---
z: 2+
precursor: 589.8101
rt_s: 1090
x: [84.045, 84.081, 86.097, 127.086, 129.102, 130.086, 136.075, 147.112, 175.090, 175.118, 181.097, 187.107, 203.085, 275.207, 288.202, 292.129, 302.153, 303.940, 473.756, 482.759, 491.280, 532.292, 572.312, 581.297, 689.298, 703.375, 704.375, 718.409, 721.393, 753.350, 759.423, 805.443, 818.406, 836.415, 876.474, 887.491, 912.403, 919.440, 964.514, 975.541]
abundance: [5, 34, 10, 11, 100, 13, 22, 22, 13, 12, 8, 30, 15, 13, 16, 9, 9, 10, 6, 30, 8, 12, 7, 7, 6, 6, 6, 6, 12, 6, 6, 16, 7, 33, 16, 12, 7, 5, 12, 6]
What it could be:
#1 DVKDMVSEKK (prob. 0.99)
Theoretical neutral mass: 1177.6013 Da
Mass error: +3.7 ppm
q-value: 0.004
Protein: Nebulin (Neb, A0A571BF58)
Taxon: Mus musculus
Assigned peaks:
147.112  y1
275.207  y2
491.280  y4
721.393  y6
836.415  y7
964.514  y8
482.759  y8 2+
532.292  y9 2+
129.102  y1-H2O
130.086  y1-NH3
703.375  y6-H2O
818.406  y7-H2O
473.756  y8-H2O 2+
187.107  a2
581.297  precursor-NH3 2+
84.045  imm E-H2O
84.081  imm K-NH3

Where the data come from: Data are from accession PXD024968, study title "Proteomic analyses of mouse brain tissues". Sample origin: Mus musculus. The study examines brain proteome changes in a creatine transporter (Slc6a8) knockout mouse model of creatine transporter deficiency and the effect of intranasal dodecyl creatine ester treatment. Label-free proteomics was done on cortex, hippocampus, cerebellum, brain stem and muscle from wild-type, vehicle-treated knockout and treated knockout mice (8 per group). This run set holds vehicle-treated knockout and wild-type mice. The peptides result from digestion with trypsin. The instrument in this experiment was Q Exactive HF; ions were fragmented by HCD.